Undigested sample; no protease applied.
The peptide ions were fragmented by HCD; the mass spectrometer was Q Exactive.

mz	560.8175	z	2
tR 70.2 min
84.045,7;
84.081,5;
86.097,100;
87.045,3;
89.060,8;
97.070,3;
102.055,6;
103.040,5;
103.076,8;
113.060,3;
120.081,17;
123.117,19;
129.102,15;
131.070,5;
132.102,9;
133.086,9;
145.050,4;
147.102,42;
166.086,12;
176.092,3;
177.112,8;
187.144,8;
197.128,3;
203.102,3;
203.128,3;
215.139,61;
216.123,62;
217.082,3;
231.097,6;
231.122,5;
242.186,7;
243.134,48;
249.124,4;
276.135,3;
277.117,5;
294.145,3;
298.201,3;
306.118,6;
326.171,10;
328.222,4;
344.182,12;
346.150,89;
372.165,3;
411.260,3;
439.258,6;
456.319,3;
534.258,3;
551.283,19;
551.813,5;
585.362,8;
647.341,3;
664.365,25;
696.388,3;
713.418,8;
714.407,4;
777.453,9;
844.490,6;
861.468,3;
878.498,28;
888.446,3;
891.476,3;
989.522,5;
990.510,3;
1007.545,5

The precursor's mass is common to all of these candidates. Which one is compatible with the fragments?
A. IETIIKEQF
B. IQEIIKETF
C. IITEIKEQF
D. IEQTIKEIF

A, sequence IETIIKEQF. Match counts for b and y ions: 9 for A, 2 for B, 6 for C and 5 for D.

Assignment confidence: high, 99%
Fragment annotation: 86.097 is Imm-L/I | 215.139 is a2 | 243.134 is b2 | 878.498 is y7 | 664.365 is y5 | 551.283 is y4 | 120.081 is Imm-F | 166.086 is y1 | 344.182 is b3 | 326.171 is b3-H2O | 777.453 is y6 | 84.045 is Imm-E-H2O | 242.186 is internal IK | 231.097 is internal ET | 102.055 is Imm-E | 439.258 is b4-H2O | 989.522 is y8-H2O | 84.081 is Imm-K-NH3 | 1007.545 is y8 | 277.117 is y2-NH3 | 551.813 is parent-H2O²⁺ | 328.222 is internal TII | 456.319 is internal TIIK | 534.258 is y4-NH3 | 647.341 is y5-NH3 | 861.468 is y7-NH3 | 203.102 is internal ET-CO | 990.510 is y8-NH3 | 276.135 is y2-H2O | 294.145 is y2